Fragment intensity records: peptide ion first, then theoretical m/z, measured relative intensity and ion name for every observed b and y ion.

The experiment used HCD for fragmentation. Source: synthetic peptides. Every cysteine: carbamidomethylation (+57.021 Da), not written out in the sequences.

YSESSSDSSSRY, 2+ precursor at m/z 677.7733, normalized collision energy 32
182.081,2 "y1"
251.103,44 "b2"
338.182,4 "y2"
380.145,8 "b3"
401.172,2 "y7++"
425.214,10 "y3"
444.688,1 "y8++"
467.177,5 "b4"
488.204,1 "y9++"
512.246,18 "y4"
552.726,1 "y10++"
554.209,1 "b5"
587.236,4 "b11++"
596.242,1 "y11++"
599.278,69 "y5"
714.305,37 "y6"
756.268,1 "b7"
801.337,59 "y7"
888.369,70 "y8"
975.401,100 "y9"
1104.444,55 "y10"
1173.465,8 "b11"
1191.476,49 "y11"

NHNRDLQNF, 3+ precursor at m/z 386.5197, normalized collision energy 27
166.086,56 "y1"
252.109,21 "b2"
319.144,93 "b5++"
375.686,100 "b6++"
439.715,72 "b7++"
496.736,25 "b8++"
637.280,16 "b5"
750.364,16 "b6"
878.423,13 "b7"

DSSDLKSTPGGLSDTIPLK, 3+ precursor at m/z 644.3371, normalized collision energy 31
147.113,30 "y1"
203.066,27 "b2"
260.197,6 "y2"
357.250,100 "y3"
387.224,2 "y7++"
405.125,11 "b4"
470.334,8 "y4"
518.209,8 "b5"
523.243,4 "b11++"
549.314,39 "y11++"
571.381,16 "y5"
579.786,4 "b12++"
623.302,5 "b13++"
686.408,25 "y6"
707.401,7 "y14++"
733.336,4 "b7"
763.943,5 "y15++"
773.440,59 "y7"
834.384,15 "b8"
864.973,10 "y17++"
886.524,5 "y8"
943.546,6 "y9"
1000.567,14 "y10"
1045.480,13 "b11"
1097.620,8 "y11"
1285.700,3 "y13"

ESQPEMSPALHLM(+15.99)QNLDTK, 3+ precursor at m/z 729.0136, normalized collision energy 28
147.113,2 "y1"
248.160,18 "y2"
345.140,7 "b3"
363.187,2 "y3"
433.208,1 "y7++"
614.821,1 "y10++"
698.866,22 "y12++"
718.373,10 "y6"
742.382,27 "y13++"
798.363,4 "b14++"
807.903,16 "y14++"
865.408,4 "y7"
872.424,9 "y15++"
911.927,5 "b16++"
920.950,100 "y16++"
978.492,6 "y8"
1115.551,5 "y9"
1228.635,1 "y10"
1396.725,3 "y12"

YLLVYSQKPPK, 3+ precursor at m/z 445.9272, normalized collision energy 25
147.113,3 "y1"
171.113,1 "y3++"
235.160,1 "y4++"
244.166,3 "y2"
277.155,25 "b2"
299.190,1 "y5++"
341.218,20 "y3"
342.706,2 "y6++"
390.239,3 "b3"
424.237,31 "y7++"
469.313,4 "y4"
473.771,27 "y8++"
489.307,1 "b4"
530.313,100 "y9++"
546.808,1 "b9++"
586.856,27 "y10++"
597.372,4 "y5"
652.370,1 "b5"
684.404,15 "y6"
847.467,34 "y7"
946.536,6 "y8"
1059.620,1 "y9"

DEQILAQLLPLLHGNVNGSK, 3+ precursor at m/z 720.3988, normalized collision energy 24
147.113,1 "y1"
234.145,1 "y2"
245.077,16 "b2"
291.166,1 "y3"
373.135,61 "b3"
405.209,1 "y4"
406.704,1 "y8++"
463.246,2 "y9++"
486.219,38 "b4"
519.788,1 "y10++"
568.315,47 "y11++"
599.304,15 "b5"
624.857,27 "y12++"
670.341,11 "b6"
675.342,5 "y7"
681.399,20 "y13++"
745.428,33 "y14++"
780.946,89 "y15++"
798.399,3 "b7"
812.401,9 "y8"
837.489,100 "y16++"
894.031,37 "y17++"
911.483,7 "b8"
925.485,2 "y9"
958.060,10 "y18++"
1024.567,3 "b9"
1038.569,1 "y10"
1135.622,29 "y11"
1248.706,4 "y12"
1361.790,2 "y13"

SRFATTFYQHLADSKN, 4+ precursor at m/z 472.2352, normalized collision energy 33
133.061,100 "y1"
262.136,12 "y7+++"
282.150,7 "b5++"
348.188,21 "y3"
391.209,18 "b3"
392.701,16 "y7++"
462.246,44 "b4"
534.252,17 "y5"
538.262,22 "y9++"
563.294,17 "b5"
600.301,24 "y15+++"
611.796,8 "y10++"
647.336,17 "y6"
664.341,26 "b6"
784.395,18 "y7"

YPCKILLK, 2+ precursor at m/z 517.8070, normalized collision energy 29
147.113,15 "y1"
260.197,6 "y2"
261.123,5 "b2"
373.281,4 "y3"
387.749,6 "y6++"
421.154,3 "b3"
436.275,100 "y7++"
444.754,1 "b7++"
486.365,4 "y4"
549.249,2 "b4"
614.460,6 "y5"
662.333,3 "b5"
774.491,22 "y6"
871.543,20 "y7"
888.501,8 "b7"

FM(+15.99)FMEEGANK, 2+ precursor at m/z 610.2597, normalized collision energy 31
147.113,13 "y1"
261.156,18 "y2"
295.111,50 "b2"
332.193,4 "y3"
389.214,21 "y4"
442.180,16 "b3"
518.257,16 "y5"
536.726,6 "y9++"
647.299,28 "y6"
778.340,36 "y7"
925.408,100 "y8"
1072.444,6 "y9"

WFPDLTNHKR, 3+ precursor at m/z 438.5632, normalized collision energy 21
175.119,2 "y1"
303.214,1 "y2"
328.185,1 "y5++"
334.155,7 "b2"
384.727,5 "y6++"
440.273,1 "y3"
442.241,3 "y7++"
490.767,100 "y8++"
554.316,1 "y4"
564.301,13 "y9++"
655.363,2 "y5"
768.448,1 "y6"
883.474,1 "y7"

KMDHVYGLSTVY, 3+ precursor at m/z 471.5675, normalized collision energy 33
182.081,100 "y1"
256.618,1 "b4++"
281.150,3 "y2"
306.152,1 "b5++"
375.170,2 "b3"
387.684,5 "b6++"
416.195,19 "b7++"
472.737,24 "b8++"
512.229,13 "b4"
516.253,5 "b9++"
566.776,4 "b10++"
611.297,20 "b5"
774.360,9 "b6"
831.382,24 "b7"
944.466,15 "b8"
1031.498,5 "b9"
1132.546,4 "b10"

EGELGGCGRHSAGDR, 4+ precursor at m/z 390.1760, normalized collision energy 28
175.119,9 "y1"
187.071,6 "b2"
253.122,2 "y5++"
316.114,1 "b3"
321.651,2 "y6++"
339.154,7 "y9+++"
347.167,8 "y3"
358.162,16 "y10+++"
377.169,100 "y11+++"
399.702,1 "y7++"
414.863,21 "y12+++"
418.204,9 "y4"
428.213,17 "y8++"
505.237,11 "y5"
508.228,12 "y9++"
536.739,10 "y10++"
565.249,43 "y11++"
621.791,5 "y12++"
642.295,3 "y6"